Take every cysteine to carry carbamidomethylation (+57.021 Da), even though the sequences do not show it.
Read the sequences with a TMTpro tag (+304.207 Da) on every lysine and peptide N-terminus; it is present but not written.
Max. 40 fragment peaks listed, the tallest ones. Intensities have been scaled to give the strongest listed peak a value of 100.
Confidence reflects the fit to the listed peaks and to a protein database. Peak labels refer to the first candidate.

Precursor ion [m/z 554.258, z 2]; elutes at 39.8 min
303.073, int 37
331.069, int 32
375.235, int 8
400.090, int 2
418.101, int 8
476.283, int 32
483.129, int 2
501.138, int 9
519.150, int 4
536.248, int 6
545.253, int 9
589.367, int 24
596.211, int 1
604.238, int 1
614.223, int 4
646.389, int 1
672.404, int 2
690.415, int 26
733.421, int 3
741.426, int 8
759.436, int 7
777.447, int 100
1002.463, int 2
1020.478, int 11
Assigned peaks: none made
Best candidate: unassigned
Precursor neutral mass: 1106.501 Da

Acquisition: Organism(s): Homo sapiens. Recorded for this sample: strain: NCI-H358; material: cells; mixed: parental and AMG510-resistant cells, untreated or AMG510-treated, 3 replicates each. The proteins underwent trypsin digestion. Measurements were performed with Q Exactive as the instrument.